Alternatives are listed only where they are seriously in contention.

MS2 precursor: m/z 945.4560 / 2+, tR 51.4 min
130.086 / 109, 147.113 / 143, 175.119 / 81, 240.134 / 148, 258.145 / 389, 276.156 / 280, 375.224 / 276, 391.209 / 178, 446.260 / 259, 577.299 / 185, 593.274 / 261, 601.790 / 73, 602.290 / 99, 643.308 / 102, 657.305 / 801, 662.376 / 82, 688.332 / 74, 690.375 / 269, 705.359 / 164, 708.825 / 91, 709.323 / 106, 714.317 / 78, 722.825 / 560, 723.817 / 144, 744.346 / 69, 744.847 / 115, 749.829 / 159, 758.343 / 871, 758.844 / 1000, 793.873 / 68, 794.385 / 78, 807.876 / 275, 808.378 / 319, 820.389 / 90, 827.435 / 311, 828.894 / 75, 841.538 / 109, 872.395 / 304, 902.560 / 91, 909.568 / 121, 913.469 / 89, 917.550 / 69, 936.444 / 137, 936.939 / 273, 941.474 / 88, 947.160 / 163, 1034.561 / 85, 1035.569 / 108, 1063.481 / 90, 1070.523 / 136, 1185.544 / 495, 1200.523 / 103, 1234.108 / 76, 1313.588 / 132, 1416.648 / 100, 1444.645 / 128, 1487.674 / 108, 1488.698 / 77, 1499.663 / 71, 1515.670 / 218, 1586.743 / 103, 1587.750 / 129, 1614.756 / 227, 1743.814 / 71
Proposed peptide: SFRWLHNEDQMAVEK
ID confidence: 98%
Calculated monoisotopic mass: 1888.8890 Da
Mass error: +4.5 ppm
Intensity explained: 77%
Neutral mass: 1888.897 Da
Order not fixed by the main ion series: S1-R3, W4-L5
Peak assignments:
| m/z | ion |
|---|---|
| 758.844 | b12^2 iso1 |
| 758.343 | b12^2 |
| 657.305 | b10^2 |
| 722.825 | b11^2 |
| 1185.544 | b9 |
| 258.145 | y2-H2O |
| 808.378 | b13^2 iso1 |
| 827.435 | b6 |
| 872.395 | b14^2 |
| 276.156 | y2 |
| 375.224 | y3 |
| 807.876 | b13^2 |
| 936.939 | prec-NH3^2 |
| 690.375 | b5 |
| 593.274 | b9^2 |
| 446.260 | y4 |
| 1614.756 | b13 |
| 1515.670 | b12 |
| 391.209 | b3 |
| 705.359 | y6 |
| 749.829 | b12-NH3^2 |
| 147.113 | y1 |
| 936.444 | prec-H2O^2 |
| 1070.523 | b8 |
| 1313.588 | b10 |
| 1444.645 | b11 |
| 130.086 | y1-NH3 |
| 1200.523 | y10 |
| 1416.648 | a11 |
| 1063.481 | y9 |
| 820.389 | y7 |
| 941.474 | b7 |
| 662.376 | a5 |
| 714.317 | b11-NH3^2 |
| 688.332 | y6-NH3 |
| 1743.814 | b14 |

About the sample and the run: Taxonomy: Homo sapiens. Enzyme: trypsin. Fragmentation method: HCD.